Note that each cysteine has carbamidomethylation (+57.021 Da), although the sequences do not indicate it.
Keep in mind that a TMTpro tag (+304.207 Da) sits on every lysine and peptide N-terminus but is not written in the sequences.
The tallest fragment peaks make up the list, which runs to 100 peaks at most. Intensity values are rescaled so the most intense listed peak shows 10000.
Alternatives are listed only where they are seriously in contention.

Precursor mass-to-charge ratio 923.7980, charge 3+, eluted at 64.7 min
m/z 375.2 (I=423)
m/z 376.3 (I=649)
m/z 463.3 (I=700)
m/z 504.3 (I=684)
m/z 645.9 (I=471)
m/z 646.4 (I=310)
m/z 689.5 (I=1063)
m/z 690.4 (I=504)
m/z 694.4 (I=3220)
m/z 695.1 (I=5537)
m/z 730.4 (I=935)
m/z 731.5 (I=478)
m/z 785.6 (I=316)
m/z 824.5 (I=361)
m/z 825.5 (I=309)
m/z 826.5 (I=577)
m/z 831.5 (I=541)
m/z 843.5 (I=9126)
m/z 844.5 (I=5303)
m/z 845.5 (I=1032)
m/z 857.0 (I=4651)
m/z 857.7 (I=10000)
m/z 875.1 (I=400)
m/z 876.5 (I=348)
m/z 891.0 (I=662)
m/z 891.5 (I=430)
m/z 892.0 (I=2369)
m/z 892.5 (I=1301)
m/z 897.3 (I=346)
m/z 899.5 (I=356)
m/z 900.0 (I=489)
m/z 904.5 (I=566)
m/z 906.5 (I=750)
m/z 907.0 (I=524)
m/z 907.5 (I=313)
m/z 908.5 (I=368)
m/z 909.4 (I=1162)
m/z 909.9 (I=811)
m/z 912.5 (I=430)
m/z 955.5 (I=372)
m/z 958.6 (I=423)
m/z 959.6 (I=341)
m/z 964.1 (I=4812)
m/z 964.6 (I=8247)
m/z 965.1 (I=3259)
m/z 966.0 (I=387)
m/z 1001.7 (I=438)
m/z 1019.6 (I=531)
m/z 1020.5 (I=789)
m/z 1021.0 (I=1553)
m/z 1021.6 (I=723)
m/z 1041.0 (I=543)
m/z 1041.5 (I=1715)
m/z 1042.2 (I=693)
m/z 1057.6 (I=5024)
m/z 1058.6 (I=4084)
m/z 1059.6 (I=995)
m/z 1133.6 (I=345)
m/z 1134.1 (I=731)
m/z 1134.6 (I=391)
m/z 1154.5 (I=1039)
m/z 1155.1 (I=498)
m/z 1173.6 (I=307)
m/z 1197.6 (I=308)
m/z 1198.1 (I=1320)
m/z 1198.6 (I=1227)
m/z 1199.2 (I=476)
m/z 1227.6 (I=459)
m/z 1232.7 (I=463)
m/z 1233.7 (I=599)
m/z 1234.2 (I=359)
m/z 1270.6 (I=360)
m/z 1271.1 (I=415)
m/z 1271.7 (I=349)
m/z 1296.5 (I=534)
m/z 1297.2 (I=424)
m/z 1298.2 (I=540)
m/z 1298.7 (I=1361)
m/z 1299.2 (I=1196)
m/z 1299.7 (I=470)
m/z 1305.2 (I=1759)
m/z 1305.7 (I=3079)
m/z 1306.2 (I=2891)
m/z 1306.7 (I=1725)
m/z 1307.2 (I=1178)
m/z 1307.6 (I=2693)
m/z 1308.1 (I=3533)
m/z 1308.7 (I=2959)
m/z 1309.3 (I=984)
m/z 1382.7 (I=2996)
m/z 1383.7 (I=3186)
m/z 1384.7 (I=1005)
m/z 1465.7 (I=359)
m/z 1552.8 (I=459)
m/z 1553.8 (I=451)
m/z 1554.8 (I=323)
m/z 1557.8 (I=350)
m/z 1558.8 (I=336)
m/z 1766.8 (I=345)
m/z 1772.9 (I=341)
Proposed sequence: ASPEAASTPRDPIDVDLPEEAER, 0.99
Mods: only the fixed ones | Molecular formula: C111[13C]7H190N30[15N]2O44 | Mass error: -2.4 ppm | Cleavages seen: 14 of 22 | From protein: Protein PML (PML, P29590) | Protein positions: 402-424 | Measured neutral mass: 2768.372 Da | Order not fixed by the main ion series: P3-E4, S7-T8, P9-D11, P12-D14, P18-E19
Identified fragments: 375.2 y3 +AER | 504.3 y4 +E | 730.4 y6 +PE | 843.5 y7 +L | 958.6 y8 +D | 1057.6 y9 +V | 1382.7 y12 +PID | 1041.0 y19++ | 376.3 b1 +A | 463.3 b2 +S | 689.5 b4 +PE | 831.5 b6 +AA | 1019.6 b8 +ST | 694.4 b11++ +PRD | 857.0 b14++ +PID | 964.1 b16++ +VD | 1133.6 b19++ +LPE | 1233.7 b21++ +EA | 1298.2 b22++ +E | 826.5 y7-NH3 | 1001.7 b8-H2O | 1154.5 y10-H2O or y21++ | 690.4 b4 iso1 | 731.5 y6 iso1 | 844.5 y7 iso1 | 1058.6 y9 iso1 | 1383.7 y12 iso1

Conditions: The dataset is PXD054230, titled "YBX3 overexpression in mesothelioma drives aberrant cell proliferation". Species: Homo sapiens. Cleavage enzyme: trypsin. MS2 spectra: CID, acquired on Orbitrap Fusion Lumos. MS2 resolution: low (0.5 m/z tolerance).